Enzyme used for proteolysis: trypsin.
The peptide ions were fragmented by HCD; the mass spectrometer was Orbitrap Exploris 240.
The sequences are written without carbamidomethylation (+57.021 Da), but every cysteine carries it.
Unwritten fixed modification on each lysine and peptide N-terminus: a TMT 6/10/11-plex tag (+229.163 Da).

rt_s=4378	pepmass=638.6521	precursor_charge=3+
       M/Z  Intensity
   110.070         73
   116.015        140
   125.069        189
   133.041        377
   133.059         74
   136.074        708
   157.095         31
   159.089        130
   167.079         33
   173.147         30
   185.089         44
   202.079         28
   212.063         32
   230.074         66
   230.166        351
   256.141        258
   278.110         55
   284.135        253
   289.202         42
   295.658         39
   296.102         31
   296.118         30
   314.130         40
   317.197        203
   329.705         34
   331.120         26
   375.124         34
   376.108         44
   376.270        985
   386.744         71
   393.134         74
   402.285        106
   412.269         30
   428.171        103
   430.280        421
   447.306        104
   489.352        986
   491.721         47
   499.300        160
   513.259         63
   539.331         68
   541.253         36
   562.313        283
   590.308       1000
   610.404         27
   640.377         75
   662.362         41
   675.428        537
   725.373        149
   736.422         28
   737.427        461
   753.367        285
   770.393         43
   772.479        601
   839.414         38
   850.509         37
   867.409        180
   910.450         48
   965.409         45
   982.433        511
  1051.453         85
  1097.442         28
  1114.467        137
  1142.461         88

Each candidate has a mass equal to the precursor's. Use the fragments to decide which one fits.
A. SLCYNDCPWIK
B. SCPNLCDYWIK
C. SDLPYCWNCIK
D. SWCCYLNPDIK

SLCYNDCPWIK (A). b and y ions matched to peaks: 12 for A, 4 for B, 3 for C and 3 for D.

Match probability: 0.99
Fragment assignments: immonium C(cam) (133.04); immonium Y (136.07); immonium W (159.09); internal ND-CO (202.08); internal ND (230.07); whole tag (230.17); internal PW-CO (256.14); internal YN (278.11); internal PW (284.14); a1 (289.20); b1 (317.20); y3-NH3^2 (329.71); y1 (376.27); y4^2 (386.74); internal YND (393.13); a2 (402.29); b2-H2O (412.27); b2 (430.28); y2 (489.35); a3 (562.31); b3 (590.31); y3 (675.43); a4 (725.37); b4 (753.37); y4 (772.48); a5 (839.41); b5 (867.41); b6-NH3 (965.41); b6 (982.43); a7 (1114.47); b7 (1142.46)